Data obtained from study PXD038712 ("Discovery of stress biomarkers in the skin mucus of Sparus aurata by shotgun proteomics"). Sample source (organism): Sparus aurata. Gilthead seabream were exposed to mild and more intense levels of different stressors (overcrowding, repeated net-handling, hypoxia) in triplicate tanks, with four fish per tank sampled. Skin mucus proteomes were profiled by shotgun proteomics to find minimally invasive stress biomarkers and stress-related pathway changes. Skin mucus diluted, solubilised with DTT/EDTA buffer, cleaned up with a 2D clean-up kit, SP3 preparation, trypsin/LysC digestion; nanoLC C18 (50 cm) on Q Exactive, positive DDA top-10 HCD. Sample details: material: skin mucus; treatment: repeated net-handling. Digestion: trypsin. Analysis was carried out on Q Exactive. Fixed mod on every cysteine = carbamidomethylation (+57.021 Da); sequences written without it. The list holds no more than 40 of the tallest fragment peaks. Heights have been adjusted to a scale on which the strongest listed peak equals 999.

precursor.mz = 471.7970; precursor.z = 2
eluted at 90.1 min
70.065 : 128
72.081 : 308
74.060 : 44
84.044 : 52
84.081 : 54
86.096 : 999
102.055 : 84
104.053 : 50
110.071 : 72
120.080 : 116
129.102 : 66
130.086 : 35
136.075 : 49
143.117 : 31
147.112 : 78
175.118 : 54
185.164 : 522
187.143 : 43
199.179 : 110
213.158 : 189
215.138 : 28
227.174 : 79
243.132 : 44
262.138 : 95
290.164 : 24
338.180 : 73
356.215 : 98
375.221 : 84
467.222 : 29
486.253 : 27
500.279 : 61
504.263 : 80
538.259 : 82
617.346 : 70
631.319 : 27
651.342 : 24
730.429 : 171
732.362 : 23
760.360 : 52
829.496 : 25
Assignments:
147.112	y1 +K
262.138	y2 +D
375.221	y3 +L
504.263	y4 +E
617.346	y5 +I
730.429	y6 +L
829.496	y7 +V
213.158	b2 +LV
129.102	y1-H2O
130.086	y1-NH3
486.253	y4-H2O
185.164	a2
199.179	internal-LI-CO
215.138	internal-IE-CO
227.174	internal-LI
243.132	internal-IE
356.215	internal-LIE
72.081	imm V
84.044	imm E-H2O
84.081	imm K-NH3
86.096	imm L/I
102.055	imm E
Matches: {"LVLIELDK": "50%", "LVLIEIDK": "50%"}
These differ only by I and L, which have the same mass.
Another precursor seems to contribute: TRLEMEIAEYR, charge 3, m/z 470.91; its peaks: y1 175.118, y2 338.180, y3 467.222, b4 500.279, y4 538.259, b5 631.319, y5 651.342, b6 760.360